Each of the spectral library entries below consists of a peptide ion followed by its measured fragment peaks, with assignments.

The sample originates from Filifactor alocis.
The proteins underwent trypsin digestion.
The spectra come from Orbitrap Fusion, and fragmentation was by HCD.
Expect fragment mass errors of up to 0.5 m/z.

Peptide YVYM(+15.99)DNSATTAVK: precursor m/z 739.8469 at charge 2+
147.03 18 y1
219.11 7
229.98 25
235.07 100 a2
236.09 12
246.13 8 y2
247.10 4
263.03 51 b2
264.12 5
311.10 15
317.24 9 y3
381.03 3
418.19 15 y4
419.28 4 y4 13C
426.14 20 b3
432.54 5
495.07 4
519.22 13 y5
520.32 4 y5 13C
527.20 21 y10^2
535.17 4
546.10 4
563.54 4
568.31 5
573.06 6 b4
576.61 28
577.33 16
590.42 10 y6
600.04 14
600.71 4
608.63 38 y11^2
609.24 28
628.17 4
643.35 5
658.59 3
677.24 16 y7
678.24 4 y7 13C
688.20 4 b5
690.21 4
707.78 3
708.40 4
731.28 4
742.18 4
782.22 3
791.34 17 y8
792.39 8 y8 13C
888.37 3 y9-H2O
906.34 72 y9
907.34 29 y9 13C
908.11 5
954.23 3
972.21 3
989.34 15
990.48 4
1052.54 6
1053.36 43 y10
1054.34 16 y10 13C
1134.25 4
1152.35 26
1153.47 16
1198.51 5 y11-H2O
1216.44 54 y11
1217.38 25 y11 13C
1315.53 3
ID confidence: almost certain

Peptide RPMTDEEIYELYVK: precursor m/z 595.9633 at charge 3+
146.98 25 y1
173.09 64
175.07 11
187.12 12
196.91 10
201.06 25
215.12 10
246.04 12 y2
260.18 9
281.87 10
300.12 23
331.15 32
356.21 16
357.05 11
358.06 17
406.12 10
407.49 15
409.41 14
415.14 34
416.07 14
444.22 10
471.33 21
483.22 13
484.15 10
495.94 14
500.14 9
522.29 17 y4
529.15 10
545.34 27
546.26 11
555.16 11
563.69 10
587.05 9
601.18 13 b5
602.29 11
616.28 10
621.72 16
629.30 11
646.37 100
647.35 38
651.34 10 y5
707.49 11
708.34 11
722.89 16
730.25 19 b6
731.26 17
759.41 22
760.27 10
813.73 10
814.37 34 y6
815.29 27
843.50 26
844.42 18
859.30 56 b7
860.20 30 b7 13C
874.39 9
926.48 13
927.51 21 y7
941.46 15
972.31 14 b8
990.46 34
991.36 30
992.49 9
1077.37 9
ID confidence: almost certain